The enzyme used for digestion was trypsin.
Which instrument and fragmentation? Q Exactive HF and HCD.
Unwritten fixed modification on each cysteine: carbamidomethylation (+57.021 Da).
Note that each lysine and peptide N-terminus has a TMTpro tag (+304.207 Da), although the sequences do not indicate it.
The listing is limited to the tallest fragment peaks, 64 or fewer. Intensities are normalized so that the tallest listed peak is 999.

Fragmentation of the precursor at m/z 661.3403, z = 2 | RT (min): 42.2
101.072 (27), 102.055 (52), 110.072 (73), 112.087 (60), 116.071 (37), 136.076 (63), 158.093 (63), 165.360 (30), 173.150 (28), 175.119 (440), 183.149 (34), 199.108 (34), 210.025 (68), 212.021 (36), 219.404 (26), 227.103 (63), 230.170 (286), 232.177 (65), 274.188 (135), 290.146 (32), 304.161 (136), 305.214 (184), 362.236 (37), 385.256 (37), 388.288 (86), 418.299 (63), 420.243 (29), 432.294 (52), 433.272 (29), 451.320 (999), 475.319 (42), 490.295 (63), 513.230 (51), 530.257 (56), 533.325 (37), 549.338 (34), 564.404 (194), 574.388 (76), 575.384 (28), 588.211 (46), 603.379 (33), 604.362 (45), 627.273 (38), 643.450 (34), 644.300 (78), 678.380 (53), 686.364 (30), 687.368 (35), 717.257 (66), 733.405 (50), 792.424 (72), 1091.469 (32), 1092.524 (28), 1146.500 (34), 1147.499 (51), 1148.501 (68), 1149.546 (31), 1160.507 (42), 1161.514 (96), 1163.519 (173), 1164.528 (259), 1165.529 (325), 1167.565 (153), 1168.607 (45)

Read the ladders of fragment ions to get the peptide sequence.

Precursor (2+) at m/z 661.3403: neutral mass 1320.666 Da.

The y ladder begins at 19.018 (water plus a proton) and is read from the C-terminus:
y1 175.119: +156.101 = R
y2 304.161: +129.042 = E
y4 530.257: +226.096 = a gap that could be E + P
y5 644.300: +114.043 = N
From the last y ion to the intact peptide (MH+): 677.37 = a gap of unknown composition

For the b series, read from the N-terminus and start from a proton (1.007):
b1 418.299: +417.292 = L/I with the terminal +304.21
b2 549.338: +131.039 = M
b3 678.380: +129.042 = E
b4 792.424: +114.044 = N

What the steps support is LMEN<226.096>ER; they leave the rest open. Leu and Ile weigh the same, so both are written L.

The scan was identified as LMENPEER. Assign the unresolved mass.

226.096: PE, 226.095 by calculation
Peptide mass: 1320.667 Da (calculated).

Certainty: 0.99
Peak annotations: 175.119 y1; 304.161 y2; 530.257 y4; 644.300 y5; 418.299 b1; 549.338 b2; 678.380 b3; 792.424 b4; 158.093 y1-NH3; 513.230 y4-NH3; 627.273 y5-NH3; 102.055 immonium E; 112.087 immonium R-NH3; 305.214 cleaved tag